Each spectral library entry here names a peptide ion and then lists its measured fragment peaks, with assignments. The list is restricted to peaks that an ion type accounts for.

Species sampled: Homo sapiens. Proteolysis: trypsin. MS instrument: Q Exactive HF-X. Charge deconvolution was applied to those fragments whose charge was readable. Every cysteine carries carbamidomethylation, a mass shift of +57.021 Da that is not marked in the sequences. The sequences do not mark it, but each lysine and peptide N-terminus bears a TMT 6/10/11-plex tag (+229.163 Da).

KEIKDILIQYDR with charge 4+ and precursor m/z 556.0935
2221.358 / 83 "precursor"
2047.240 / 6 "b11"
1769.155 / 5 "b9"
1741.159 / 2 "a9"
1641.096 / 15 "b8"
1634.938 / 3 "y11"
1613.100 / 2 "a8"
1528.011 / 47 "b7"
1505.890 / 3 "y10"
1500.016 / 13 "a7"
1414.928 / 31 "b6"
1392.808 / 4 "y9"
1301.843 / 100 "b5"
1035.550 / 3 "y8"
920.523 / 13 "y7"
829.556 / 3 "b3"
807.438 / 6 "y6"
801.562 / 2 "a3"
716.472 / 13 "b2"
694.354 / 7 "y5"
688.477 / 6 "a2"
581.269 / 8 "y4"
564.242 / 2 "y4-NH3"
559.435 / 5 "a1"
453.211 / 4 "y3"
436.184 / 3 "y3-NH3"
396.277 / 2 "b4^3"
294.218 / 2 "b1^2"
290.147 / 2 "y2"
273.120 / 4 "y2-NH3"
242.150 / 2 "internal-IQ"
230.171 / 15 "tag ion"
175.119 / 40 "y1"
158.093 / 5 "y1-NH3"
136.076 / 8 "Y immonium"
112.087 / 4 "R-NH3 immonium"
101.071 / 3 "Q immonium"
Assignment confidence: 99%

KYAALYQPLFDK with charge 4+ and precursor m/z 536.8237
1296.775 / 27 "b7"
1268.781 / 9 "a7"
1168.715 / 51 "b6"
1140.721 / 10 "a6"
1122.603 / 12 "y7-NH3"
1005.652 / 100 "b5"
977.658 / 22 "a5"
892.568 / 75 "b4"
864.573 / 14 "a4"
848.511 / 6 "y5"
821.531 / 21 "b3"
793.535 / 6 "a3"
751.456 / 4 "y4"
638.373 / 39 "y3"
491.304 / 18 "y2"
376.277 / 36 "y1"
230.171 / 36 "tag ion"
211.145 / 4 "internal-PL"
183.150 / 11 "internal-PL-CO"
136.076 / 40 "Y immonium"
120.081 / 14 "F immonium"
101.071 / 11 "Q immonium"
Assignment confidence: 99%

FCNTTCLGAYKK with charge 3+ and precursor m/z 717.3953
1398.823 / 4 "y8"
1297.773 / 8 "y7"
1254.581 / 3 "b9"
1183.546 / 3 "b8"
1137.744 / 4 "y6"
1024.660 / 17 "y5"
1013.441 / 5 "b6"
985.448 / 3 "a6"
967.638 / 6 "y4"
896.600 / 5 "y3"
853.411 / 4 "b5"
835.399 / 4 "b5-H2O"
752.362 / 6 "b4"
733.537 / 4 "y2"
651.314 / 6 "b3"
537.271 / 5 "b2"
377.240 / 10 "b1"
376.277 / 23 "y1"
358.267 / 3 "y1-H2O"
349.245 / 7 "a1"
230.171 / 100 "tag ion"
136.076 / 8 "Y immonium"
133.043 / 10 "C(cam) immonium"
120.081 / 7 "F immonium"
Assignment confidence: 99%

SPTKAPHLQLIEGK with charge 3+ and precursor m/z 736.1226
1645.027 / 6 "b11"
1418.857 / 49 "b9"
1390.863 / 12 "a9"
1290.797 / 26 "b8"
1263.763 / 14 "y9"
1262.805 / 14 "a8"
1177.713 / 76 "b7"
1149.718 / 45 "a7"
1040.652 / 6 "b6"
1029.654 / 14 "y7"
943.601 / 39 "b5"
916.568 / 16 "y6"
915.605 / 15 "a5"
899.545 / 7 "y6-NH3"
872.564 / 16 "b4"
788.514 / 20 "y5"
701.426 / 4 "b9-NH3^2"
675.426 / 28 "y4"
562.342 / 33 "y3"
433.299 / 31 "y2"
376.277 / 37 "y1"
317.203 / 24 "b1"
289.208 / 10 "a1"
242.150 / 5 "internal-LQ"
235.120 / 8 "internal-PH"
230.171 / 100 "tag ion"
110.071 / 12 "H immonium"
Assignment confidence: 99%